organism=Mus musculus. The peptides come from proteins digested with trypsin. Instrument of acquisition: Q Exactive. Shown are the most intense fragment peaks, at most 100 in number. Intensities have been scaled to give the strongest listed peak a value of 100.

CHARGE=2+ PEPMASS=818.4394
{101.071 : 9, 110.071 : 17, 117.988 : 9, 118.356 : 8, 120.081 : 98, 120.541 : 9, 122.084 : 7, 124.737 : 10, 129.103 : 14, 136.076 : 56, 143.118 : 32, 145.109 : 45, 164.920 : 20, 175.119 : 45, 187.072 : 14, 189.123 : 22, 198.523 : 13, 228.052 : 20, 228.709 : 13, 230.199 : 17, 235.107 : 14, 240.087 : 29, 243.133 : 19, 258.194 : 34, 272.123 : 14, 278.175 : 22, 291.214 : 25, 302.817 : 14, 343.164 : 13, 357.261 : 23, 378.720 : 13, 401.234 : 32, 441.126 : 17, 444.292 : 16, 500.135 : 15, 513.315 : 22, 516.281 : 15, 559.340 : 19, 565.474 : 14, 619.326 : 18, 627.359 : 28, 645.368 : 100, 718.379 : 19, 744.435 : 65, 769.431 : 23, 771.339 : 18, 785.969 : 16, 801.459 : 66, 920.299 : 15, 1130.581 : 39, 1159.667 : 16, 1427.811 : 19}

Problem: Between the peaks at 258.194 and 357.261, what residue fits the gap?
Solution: The residue matching the gap of 99.067 is valine (V), residue mass 99.068.

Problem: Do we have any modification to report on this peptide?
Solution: Yes, list an iTRAQ 4-plex tag on the N-terminus.

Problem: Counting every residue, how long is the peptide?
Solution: 15 residues long.

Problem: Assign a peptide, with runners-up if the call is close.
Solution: (itraq4)-IVSSNVGVDDFGLGI
Certainty: confident, 99%

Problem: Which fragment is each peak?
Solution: [(189.12, "y2+ +GI"), (258.19, "b1+ +(itraq4)-I"), (357.26, "b2+ +V"), (444.29, "b3+ +S"), (645.37, "b5+ +SN"), (744.44, "b6+ +V"), (801.46, "b7+ +G"), (1130.58, "b10+ +VDD"), (513.32, "b4-H2O+"), (627.36, "b5-H2O+"), (230.20, "a1+"), (272.12, "int GVD"), (120.08, "F immonium"), (145.11, "cleaved tag")]

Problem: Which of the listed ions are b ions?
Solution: b1, b2, b3, b5, b6, b7 and b10.

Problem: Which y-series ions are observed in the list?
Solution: y2.

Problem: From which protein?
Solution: Succinyl-CoA:3-ketoacid coenzyme A transferase 2A, mitochondrial (Oxct2a, Q9JJN4), residues 87 to 101; the same sequence is also encoded elsewhere (other genes: 1).